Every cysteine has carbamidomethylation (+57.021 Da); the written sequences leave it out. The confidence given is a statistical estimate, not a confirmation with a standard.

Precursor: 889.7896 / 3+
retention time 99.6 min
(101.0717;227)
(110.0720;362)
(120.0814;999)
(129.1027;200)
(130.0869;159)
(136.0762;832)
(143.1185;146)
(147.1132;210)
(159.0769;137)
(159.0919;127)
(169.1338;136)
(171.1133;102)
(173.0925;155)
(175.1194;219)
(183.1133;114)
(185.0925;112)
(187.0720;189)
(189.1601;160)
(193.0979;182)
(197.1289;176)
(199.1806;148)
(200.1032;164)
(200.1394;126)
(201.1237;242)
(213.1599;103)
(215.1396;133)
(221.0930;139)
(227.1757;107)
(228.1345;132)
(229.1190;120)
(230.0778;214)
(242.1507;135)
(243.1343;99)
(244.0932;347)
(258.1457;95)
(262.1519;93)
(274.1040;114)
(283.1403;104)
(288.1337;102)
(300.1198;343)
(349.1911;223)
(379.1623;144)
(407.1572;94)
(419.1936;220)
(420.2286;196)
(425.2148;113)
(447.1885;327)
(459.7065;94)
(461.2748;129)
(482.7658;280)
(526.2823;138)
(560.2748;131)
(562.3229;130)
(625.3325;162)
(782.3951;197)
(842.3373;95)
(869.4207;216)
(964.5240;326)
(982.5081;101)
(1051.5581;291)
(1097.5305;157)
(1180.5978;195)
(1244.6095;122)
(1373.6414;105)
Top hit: PSDFISLLSADLDLESPK(gg)SLYSR (99%)
Modifications: a diglycine remnant of ubiquitin on K18
Molecular formula: C118H187N29O41
Calculated mass: 2666.3439 Da
Precursor mass error: +1.1 ppm
Bonds covered: 11 of 22
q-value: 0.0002
Protein's organism: Homo sapiens
Measured neutral mass: 2666.347 Da
Fragment ions:
m/z 120.0814: imm. F
m/z 136.0762: imm. Y
m/z 300.1198: b3
m/z 447.1885: b4
m/z 964.5240: y7
m/z 1051.5581: y8
m/z 482.7658: y7(2+)
m/z 419.1936: a4
m/z 175.1194: y1
m/z 1180.5978: y9
m/z 625.3325: y5
m/z 526.2823: y8(2+)
m/z 560.2748: b5
m/z 461.2748: int(FISL)
m/z 274.1040: int(SAD)
m/z 425.2148: y3
m/z 185.0925: b2
m/z 262.1519: y2

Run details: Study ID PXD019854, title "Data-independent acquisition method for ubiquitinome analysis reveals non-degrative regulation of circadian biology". The sample derives from Homo sapiens. Lysis in SDC buffer, reduction/alkylation, trypsin/LysC digestion; basic reversed-phase fractionation into 96 fractions concatenated into pools; K-ε-GG antibody diGly enrichment; nanoLC (50 cm C18) on Q Exactive HF-X, DDA Top12 HCD for library. Recorded for this sample: strain: U2OS; material: cells; treatment: MG132 (proteasome inhibitor); dose: 10 µM; time: 4 h; medium: DMEM with 10% fetal bovine serum; extract: diGly (K-ε-GG) antibody enrichment; fraction: pool P1. The peptides come from proteins digested with trypsin. The fragmentation method was HCD.